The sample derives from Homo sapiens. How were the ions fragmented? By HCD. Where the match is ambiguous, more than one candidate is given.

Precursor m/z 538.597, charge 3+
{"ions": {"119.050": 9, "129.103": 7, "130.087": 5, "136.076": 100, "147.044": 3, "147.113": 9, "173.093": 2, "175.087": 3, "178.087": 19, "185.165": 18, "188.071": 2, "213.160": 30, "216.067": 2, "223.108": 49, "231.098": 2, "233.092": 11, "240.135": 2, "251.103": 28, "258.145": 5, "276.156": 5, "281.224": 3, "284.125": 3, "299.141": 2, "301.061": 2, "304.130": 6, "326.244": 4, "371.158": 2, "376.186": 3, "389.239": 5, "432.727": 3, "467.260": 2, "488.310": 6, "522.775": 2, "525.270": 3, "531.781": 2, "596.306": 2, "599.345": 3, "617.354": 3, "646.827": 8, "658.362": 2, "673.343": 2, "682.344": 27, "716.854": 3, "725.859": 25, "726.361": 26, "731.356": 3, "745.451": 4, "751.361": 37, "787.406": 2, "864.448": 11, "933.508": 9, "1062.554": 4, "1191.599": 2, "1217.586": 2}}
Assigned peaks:
147.113	y1
276.156	y2
389.239	y3
488.310	y4
617.354	y5
745.451	y6
933.508	y8
467.260	y8++
1062.554	y9
531.781	y9++
1191.599	y10
596.306	y10++
646.827	y11++
682.344	y12++
725.859	y13++
251.103	b2
129.103	y1-H2O
130.087	y1-NH3
258.145	y2-H2O
599.345	y5-H2O
522.775	y9-H2O++
673.343	y12-H2O++
716.854	y13-H2O++
233.092	b2-H2O
304.130	b3-H2O
223.108	a2
173.093	int AT
185.165	int VL-CO
213.160	int VL
231.098	int TE
136.076	imm. Y
726.361	y13++ M+1
Leading candidate: YSATEEGMKEVLEK, probability 99%
Protein match: Lariat debranching enzyme (DBR1, Q9UK59) | Order not fixed by the main ion series: G7-M8